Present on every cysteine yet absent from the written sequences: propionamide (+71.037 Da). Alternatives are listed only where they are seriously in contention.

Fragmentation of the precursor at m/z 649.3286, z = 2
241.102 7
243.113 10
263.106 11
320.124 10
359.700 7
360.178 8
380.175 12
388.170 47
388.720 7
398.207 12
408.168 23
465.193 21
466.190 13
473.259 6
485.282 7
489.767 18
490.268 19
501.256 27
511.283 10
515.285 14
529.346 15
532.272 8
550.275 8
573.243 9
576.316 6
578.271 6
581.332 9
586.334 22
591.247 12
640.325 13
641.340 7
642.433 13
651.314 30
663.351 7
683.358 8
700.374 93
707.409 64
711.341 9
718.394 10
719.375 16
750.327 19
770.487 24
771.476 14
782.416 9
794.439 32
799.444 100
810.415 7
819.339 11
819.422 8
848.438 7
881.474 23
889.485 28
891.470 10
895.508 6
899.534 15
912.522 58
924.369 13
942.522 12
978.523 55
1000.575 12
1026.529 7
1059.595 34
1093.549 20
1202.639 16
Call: GFDPSSPVLHEL (99%)
Modified residues: none; Formula: C59H88N14O19; Calculated monoisotopic mass: 1296.6350 Da; Precursor error: +5.9 ppm; Cleavages seen: 7 of 11; Source protein: Syntaxin-binding protein 1 (STXBP1, P61764); Location: 236-247; Residues the ladder does not order: G1-F2, P7-V8, H10-L12
Assigned peaks:
320.124 b3
388.720 y7-H2O²⁺
398.207 y3
489.767 y9²⁺
490.268 y9²⁺ isotope
511.283 y4
576.316 int. PVLHE
581.332 int. PSSPVL
591.247 b6
640.325 parent-H2O²⁺
707.409 y6
794.439 y7
881.474 y8
978.523 y9
1093.549 y10

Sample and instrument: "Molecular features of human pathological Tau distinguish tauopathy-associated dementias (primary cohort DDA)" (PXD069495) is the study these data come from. The biological source of the sample is Homo sapiens. Conditions of this sample: material: cerebral cortex; clinical group: chronic traumatic encephalopathy; extract: sarkosyl-insoluble fraction. Peptides were produced with trypsin as the protease. Acquisition instrument: timsTOF Pro.